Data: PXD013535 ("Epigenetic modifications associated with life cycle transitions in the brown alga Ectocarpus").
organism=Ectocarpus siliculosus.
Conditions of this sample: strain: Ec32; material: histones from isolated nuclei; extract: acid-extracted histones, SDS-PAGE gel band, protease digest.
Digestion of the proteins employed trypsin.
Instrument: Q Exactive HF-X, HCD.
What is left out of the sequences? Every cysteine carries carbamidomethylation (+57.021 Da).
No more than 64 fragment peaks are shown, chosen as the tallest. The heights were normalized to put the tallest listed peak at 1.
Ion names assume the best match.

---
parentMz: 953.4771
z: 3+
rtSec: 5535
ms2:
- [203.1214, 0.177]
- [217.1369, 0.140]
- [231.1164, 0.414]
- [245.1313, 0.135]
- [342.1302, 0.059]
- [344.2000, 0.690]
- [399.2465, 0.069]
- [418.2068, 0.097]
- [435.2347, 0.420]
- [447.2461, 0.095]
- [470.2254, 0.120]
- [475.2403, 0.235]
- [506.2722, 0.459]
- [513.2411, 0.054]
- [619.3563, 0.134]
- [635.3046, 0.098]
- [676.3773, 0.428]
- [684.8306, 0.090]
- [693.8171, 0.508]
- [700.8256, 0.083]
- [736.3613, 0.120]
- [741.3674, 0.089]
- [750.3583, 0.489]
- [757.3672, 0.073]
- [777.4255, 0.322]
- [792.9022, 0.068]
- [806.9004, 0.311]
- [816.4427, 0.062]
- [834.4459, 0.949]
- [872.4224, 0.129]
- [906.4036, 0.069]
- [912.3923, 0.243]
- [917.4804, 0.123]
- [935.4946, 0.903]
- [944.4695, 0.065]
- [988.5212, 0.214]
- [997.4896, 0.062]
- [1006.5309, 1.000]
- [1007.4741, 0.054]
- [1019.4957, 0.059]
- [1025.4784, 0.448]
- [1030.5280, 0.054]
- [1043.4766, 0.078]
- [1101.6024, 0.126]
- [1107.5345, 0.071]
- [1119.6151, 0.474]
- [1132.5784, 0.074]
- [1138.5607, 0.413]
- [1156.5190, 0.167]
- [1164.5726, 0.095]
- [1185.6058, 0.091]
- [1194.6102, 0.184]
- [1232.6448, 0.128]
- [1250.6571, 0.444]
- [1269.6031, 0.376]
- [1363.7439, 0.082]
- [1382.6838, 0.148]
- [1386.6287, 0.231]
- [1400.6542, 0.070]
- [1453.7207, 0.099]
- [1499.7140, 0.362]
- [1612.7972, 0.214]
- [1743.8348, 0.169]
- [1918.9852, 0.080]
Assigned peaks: -
Top hit: unknown
Precursor neutral mass: 2857.409 Da